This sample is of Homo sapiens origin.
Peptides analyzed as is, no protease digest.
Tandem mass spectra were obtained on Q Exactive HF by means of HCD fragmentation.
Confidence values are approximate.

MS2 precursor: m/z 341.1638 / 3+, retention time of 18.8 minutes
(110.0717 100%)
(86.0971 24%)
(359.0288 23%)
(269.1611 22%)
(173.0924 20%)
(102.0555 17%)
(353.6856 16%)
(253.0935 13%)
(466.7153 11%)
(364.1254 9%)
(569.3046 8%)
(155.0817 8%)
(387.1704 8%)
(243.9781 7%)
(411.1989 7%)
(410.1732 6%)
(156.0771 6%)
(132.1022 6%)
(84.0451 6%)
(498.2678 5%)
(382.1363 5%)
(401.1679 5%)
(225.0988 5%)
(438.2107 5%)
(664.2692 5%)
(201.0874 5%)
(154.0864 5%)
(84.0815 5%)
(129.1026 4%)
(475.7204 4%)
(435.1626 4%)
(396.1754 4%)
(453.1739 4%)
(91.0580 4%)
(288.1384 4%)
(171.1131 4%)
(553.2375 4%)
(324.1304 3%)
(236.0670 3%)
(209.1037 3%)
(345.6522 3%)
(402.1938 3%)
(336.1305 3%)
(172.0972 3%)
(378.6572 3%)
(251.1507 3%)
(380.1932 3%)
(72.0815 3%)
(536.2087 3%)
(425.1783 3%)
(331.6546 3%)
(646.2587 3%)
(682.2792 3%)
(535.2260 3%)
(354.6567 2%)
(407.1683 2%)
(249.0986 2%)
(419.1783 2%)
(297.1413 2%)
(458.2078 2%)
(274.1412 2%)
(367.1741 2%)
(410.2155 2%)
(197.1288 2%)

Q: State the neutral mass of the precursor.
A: The expression (m/z − 1.00728) × 3 evaluates to 1020.470 Da.

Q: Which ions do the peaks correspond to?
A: imm(E-H2O) at 84.05, imm(L/I) at 86.10, imm(E) at 102.06, imm(H) at 110.07, y1 at 132.10, a2 at 173.09, b2 at 201.09, internal HA at 209.10, internal DH-CO at 225.10, y2-H2O at 251.15, internal DH at 253.09, y2 at 269.16, internal DHA at 324.13, y6++ at 353.69, internal EDH-H2O at 364.13, internal TQH at 367.17, y3-NH3 at 380.19, internal EDH at 382.14, y7-H2O++ at 402.19, y7++ at 411.20, a4 at 425.18, b4-H2O at 435.16, internal HATQ at 438.21, b4 at 453.17, y8-H2O++ at 466.72, y8++ at 475.72, y4 at 498.27, y5 at 569.30

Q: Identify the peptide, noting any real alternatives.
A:
1) AEDHATQHL	confident, 99%

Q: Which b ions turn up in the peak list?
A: b2 and b4.